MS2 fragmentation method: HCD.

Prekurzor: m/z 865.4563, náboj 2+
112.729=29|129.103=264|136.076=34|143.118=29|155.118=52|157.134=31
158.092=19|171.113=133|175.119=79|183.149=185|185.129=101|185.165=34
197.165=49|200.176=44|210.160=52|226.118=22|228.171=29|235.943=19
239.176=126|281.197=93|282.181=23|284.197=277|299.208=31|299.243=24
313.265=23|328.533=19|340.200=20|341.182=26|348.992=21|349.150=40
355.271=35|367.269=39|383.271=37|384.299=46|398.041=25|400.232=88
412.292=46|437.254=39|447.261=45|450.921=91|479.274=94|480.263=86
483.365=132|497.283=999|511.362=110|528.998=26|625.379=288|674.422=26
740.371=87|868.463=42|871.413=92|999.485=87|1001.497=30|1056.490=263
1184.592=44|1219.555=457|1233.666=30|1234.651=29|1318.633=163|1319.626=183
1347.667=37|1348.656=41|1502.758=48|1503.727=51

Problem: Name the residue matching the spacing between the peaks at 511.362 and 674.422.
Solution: The separation is 163.060, consistent with tyrosine (Y) at residue mass 163.063.

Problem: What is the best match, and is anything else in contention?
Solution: KVALVYGQMNEPPGAR
Estimated probability: 99%

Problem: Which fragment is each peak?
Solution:
ion	m/z
y1	175.12
y4	400.23
y5	497.28
y7	740.37
y8	871.41
y10	1056.49
y11	1219.56
y12	1318.63
y14	1502.76
b2	228.17
b3	299.21
b4	412.29
b5	511.36
b6	674.42
y1-NH3	158.09
y5-NH3	480.26
b2-H2O	210.16
b3-H2O	281.20
b3-NH3	282.18
a2	200.18
a4	384.30
a5	483.37
VA-CO internal	143.12
AL-CO internal	157.13
VA internal	171.11
AL internal	185.13
PGA internal	226.12
VAL internal	284.20
YGQ internal	349.15
ALVY internal	447.26
Imm-Y	136.08
y12 iso1	1319.63

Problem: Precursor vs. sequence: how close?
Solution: The m/z should be 865.4563 in theory, so the error is 0.0 ppm.

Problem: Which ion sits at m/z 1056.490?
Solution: Peak m/z 1056.490 -> y10: the last 10 residues (GQMNEPPGAR), charge 1+.

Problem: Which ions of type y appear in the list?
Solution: y1, y4, y5, y7, y8, y10, y11, y12 and y14.